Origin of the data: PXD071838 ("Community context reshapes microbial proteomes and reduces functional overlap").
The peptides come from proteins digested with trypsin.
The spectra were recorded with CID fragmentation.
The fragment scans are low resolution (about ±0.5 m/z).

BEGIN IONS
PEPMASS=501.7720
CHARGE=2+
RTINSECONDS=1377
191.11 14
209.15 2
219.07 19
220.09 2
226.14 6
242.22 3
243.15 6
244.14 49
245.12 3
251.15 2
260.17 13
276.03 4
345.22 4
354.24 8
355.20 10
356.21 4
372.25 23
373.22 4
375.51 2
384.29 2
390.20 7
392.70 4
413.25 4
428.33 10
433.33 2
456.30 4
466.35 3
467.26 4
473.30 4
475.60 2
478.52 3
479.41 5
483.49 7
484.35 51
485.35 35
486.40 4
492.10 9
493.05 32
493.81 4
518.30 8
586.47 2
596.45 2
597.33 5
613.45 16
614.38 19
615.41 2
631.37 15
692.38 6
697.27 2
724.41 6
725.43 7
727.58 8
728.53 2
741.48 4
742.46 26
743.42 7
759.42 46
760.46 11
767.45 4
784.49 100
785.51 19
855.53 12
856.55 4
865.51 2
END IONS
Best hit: FAGNQIQPK (very high, 99%)
Modifications: none
Chemical formula: C45H71N13O13
Calculated mass: 1001.5294 Da
Error: +0.0 ppm
Cleavages seen: 7 of 8
Protein match: DUF4132 domain-containing protein (SAMN02745229_02635, A0A1M5ZTS7)
Position in protein: 1504-1512
Observed mass: 1001.529 Da
Annotation:
m/z 191.11: a2+
m/z 219.07: b2+
m/z 226.14: y2-H2O+
m/z 244.14: y2+
m/z 354.24: y3-H2O+
m/z 355.20: y3-NH3+
m/z 372.25: y3+
m/z 390.20: b4+
m/z 428.33: y8++
m/z 485.35: y4+
m/z 486.40: y4+ isotope
m/z 493.05: p-H2O++
m/z 518.30: b5+
m/z 613.45: y5+
m/z 614.38: b6-NH3+
m/z 615.41: b6-NH3+ isotope
m/z 631.37: b6+
m/z 727.58: y6+
m/z 728.53: y6+ isotope
m/z 741.48: b7-H2O+
m/z 742.46: b7-NH3+
m/z 743.42: b7-NH3+ isotope
m/z 759.42: b7+
m/z 760.46: b7+ isotope
m/z 767.45: y7-NH3+
m/z 784.49: y7+
m/z 785.51: y7+ isotope
m/z 855.53: y8+